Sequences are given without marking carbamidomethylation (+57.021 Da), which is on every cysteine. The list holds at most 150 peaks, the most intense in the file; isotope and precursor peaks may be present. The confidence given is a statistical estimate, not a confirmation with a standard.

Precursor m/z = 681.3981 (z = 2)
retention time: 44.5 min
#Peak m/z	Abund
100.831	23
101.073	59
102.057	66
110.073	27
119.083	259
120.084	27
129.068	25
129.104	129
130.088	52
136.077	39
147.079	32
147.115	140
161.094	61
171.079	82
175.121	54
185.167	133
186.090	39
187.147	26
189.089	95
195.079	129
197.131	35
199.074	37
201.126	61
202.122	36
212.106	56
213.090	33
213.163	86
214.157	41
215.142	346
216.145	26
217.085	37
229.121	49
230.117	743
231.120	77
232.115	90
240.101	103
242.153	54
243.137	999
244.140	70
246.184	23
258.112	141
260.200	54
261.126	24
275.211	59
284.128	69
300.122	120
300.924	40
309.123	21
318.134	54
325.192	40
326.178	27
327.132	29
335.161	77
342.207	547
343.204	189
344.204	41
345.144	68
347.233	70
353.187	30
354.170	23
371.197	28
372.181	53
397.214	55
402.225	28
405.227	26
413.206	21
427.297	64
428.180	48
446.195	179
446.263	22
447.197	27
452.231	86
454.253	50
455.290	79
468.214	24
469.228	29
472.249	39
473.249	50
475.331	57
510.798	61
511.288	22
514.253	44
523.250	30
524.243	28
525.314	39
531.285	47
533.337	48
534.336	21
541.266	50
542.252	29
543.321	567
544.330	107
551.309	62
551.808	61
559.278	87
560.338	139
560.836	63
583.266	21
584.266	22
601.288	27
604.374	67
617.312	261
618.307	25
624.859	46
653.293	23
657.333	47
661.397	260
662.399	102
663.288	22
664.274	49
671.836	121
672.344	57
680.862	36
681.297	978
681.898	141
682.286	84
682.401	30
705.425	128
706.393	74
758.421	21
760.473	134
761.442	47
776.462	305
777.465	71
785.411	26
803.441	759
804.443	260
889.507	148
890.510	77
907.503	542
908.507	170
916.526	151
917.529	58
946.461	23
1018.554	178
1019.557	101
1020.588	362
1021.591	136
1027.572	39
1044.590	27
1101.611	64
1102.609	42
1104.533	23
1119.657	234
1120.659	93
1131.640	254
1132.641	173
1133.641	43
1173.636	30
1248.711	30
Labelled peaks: 147.115 [y1 +K], 275.211 [y2 +K], 475.331 [y4 +SL], 604.374 [y5 +E], 705.425 [y6 +T], 776.462 [y7 +A], 907.503 [y8 +M], 454.253 [y8 2+], 1020.588 [y9 +I], 510.798 [y9 2+], 1119.657 [y10 +V], 560.338 [y10 2+], 1248.711 [y11 +E], 624.859 [y11 2+], 243.137 [b2 +LE], 342.207 [b3 +V], 455.290 [b4 +I], 758.421 [b7 +MAT], 129.104 [y1-H2O], 130.088 [y1-NH3], 215.142 [a2], 427.297 [a4], 300.122 [int. TES-H2O], 318.134 [int. TES], 344.204 [int. VIM], 473.249 [int. EVIM], 102.057 [E immonium], 216.145 [a2 13C], 244.140 [b2 13C], 560.836 [y10 2+ 13C], 777.465 [y7 13C], 908.507 [y8 13C], 1021.591 [y9 13C], 1120.659 [y10 13C]
Sequences that fit: {"LEVIMATESLKK": "very strong, 99%"}
Modified residues: none | Elemental formula: C60H108N14O19S | Theoretical neutral mass: 1360.7636 Da | Matched intensity: 34% | Bonds covered: 10 of 11 | Precursor neutral mass: 1360.782 Da | Order not shown by the fragments: S9-L10

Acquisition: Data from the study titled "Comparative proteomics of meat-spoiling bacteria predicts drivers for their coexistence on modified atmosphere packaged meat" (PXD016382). Conditions of this sample: material: bacterial cells; medium: meat simulation medium; time: exponential growth phase. Enzyme: trypsin. MS instrument: Q Exactive HF-X | fragmentation: HCD.